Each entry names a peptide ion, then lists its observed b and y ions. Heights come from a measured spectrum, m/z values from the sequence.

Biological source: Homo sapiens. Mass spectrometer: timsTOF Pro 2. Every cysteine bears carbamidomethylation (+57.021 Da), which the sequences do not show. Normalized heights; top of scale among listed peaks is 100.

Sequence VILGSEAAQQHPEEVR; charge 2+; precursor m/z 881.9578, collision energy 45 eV
213.160 14 b2
274.187 12 y2
326.244 25 b3
383.265 23 b4
403.230 22 y3
470.297 20 b5
532.273 22 y4
599.340 19 b6
629.325 100 y5
670.377 30 b7
741.414 26 b8
766.384 34 y6
869.473 22 b9
894.443 20 y7
997.531 12 b10
1022.501 12 y8
1093.538 21 y9
1134.590 15 b11
1164.576 12 y10
1293.618 11 y11
1360.686 4 b13
1380.650 5 y12
1437.672 7 y13
1550.756 1 y14

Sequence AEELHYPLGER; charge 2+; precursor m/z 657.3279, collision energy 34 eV
201.087 10 b2
330.130 27 b3
361.183 7 y3
443.214 9 b4
474.267 7 y4
571.320 100 y5
580.273 42 b5
734.383 54 y6
743.336 20 b6
840.389 9 b7
871.442 53 y7
953.473 8 b8
984.526 7 y8
1113.569 10 y9
1139.537 7 b10

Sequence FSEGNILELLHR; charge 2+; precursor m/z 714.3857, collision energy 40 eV
312.178 35 y2
421.172 29 b4
425.262 51 y3
535.215 18 b5
538.346 30 y4
648.299 82 b6
667.389 89 y5
780.473 100 y6
890.425 32 b8
893.557 84 y7
1003.509 21 b9
1007.600 26 y8
1064.621 63 y9
1193.664 15 y10
1280.696 24 y11